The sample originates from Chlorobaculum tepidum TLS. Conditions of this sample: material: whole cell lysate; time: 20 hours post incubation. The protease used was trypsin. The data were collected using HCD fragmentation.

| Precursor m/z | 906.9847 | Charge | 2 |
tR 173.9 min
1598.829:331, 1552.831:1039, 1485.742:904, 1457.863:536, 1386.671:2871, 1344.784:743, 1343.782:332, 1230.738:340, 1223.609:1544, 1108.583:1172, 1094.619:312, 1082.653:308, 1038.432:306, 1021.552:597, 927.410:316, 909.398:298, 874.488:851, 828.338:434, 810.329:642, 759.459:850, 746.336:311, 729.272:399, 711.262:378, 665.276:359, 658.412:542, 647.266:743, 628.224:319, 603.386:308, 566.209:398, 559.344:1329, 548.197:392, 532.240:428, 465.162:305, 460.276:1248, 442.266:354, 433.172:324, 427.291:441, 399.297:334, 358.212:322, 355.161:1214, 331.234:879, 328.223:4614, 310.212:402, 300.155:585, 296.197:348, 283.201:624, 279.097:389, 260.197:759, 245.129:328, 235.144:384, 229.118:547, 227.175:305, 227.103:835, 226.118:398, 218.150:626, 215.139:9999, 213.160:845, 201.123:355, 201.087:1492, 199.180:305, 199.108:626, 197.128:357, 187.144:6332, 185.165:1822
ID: TLLVYDSFDTVVELAK
Certainty: confident
Mods: none
Calculated mass: 1811.9557 Da
Precursor error: -0.5 ppm
Share of listed intensity explained: 70%
Cleavages seen: 13 of 15
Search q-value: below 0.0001
Source protein: Aconitate hydratase B (acn, Q8KEY9)
Residues: 126-141
Assigned peaks: 215.139 -> b2 | 187.144 -> a2 | 328.223 -> b3 | 1386.671 -> y12 | 185.165 -> internal LV-CO | 1223.609 -> y11 | 559.344 -> y5 | 460.276 -> y4 | 1108.583 -> y10 | 1485.742 -> y13 | 331.234 -> y3 | 874.488 -> y8 | 759.459 -> y7 | 213.160 -> internal LV | 218.150 -> y2 | 1021.552 -> y9 | 229.118 -> internal VE | 658.412 -> y6 | 427.291 -> b4 | 310.212 -> b3-H2O | 279.097 -> internal YD | 197.128 -> b2-H2O | 201.123 -> y2-NH3 | 442.266 -> y4-H2O | 399.297 -> a4 | 1598.829 -> y14 | 465.162 -> internal DSFD | 199.180 -> internal LL-CO | 227.175 -> internal LL